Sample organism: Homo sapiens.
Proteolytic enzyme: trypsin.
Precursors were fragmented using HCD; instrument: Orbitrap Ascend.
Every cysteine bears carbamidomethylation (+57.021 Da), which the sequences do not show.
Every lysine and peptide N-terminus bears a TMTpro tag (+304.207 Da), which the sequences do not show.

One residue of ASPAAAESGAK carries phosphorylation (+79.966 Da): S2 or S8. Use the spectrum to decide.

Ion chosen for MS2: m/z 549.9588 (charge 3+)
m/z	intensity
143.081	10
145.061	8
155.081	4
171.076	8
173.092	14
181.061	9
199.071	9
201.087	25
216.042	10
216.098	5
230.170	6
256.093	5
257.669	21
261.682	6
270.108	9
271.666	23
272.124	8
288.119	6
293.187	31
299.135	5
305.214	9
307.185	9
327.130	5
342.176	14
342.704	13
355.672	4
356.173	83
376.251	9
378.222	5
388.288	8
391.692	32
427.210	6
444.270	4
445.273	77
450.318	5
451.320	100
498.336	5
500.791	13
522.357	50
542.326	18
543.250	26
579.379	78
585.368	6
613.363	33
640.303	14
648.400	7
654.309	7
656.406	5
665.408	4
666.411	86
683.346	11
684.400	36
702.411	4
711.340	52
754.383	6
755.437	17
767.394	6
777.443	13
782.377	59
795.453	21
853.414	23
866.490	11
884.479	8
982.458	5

The modified site is S2, giving AS(ph)PAAAESGAK. What is seen for y4 at 666.411, b4 at 711.340 and b5 at 782.377 fits S2 and does not fit S8.

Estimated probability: 0.99
Marked peaks:
451.320	y1
522.357	y2
261.682	y2++
579.379	y3
666.411	y4
795.453	y5
866.490	y6
376.251	b1
543.250	b2
640.303	b3
711.340	b4
782.377	b5
853.414	b6
982.458	b7
648.400	y4-H2O
777.443	y5-H2O
445.273	b2-H3PO4
542.326	b3-H3PO4
613.363	b4-H3PO4
684.400	b5-H3PO4
755.437	b6-H3PO4
884.479	b7-H3PO4
683.346	a4
754.383	a5
143.081	internal AA
145.061	internal SG
173.092	internal AE-CO
201.087	internal AE
216.098	internal SGA
270.108	internal AES-H2O
272.124	internal AAE
288.119	internal AES
305.214	cleaved tag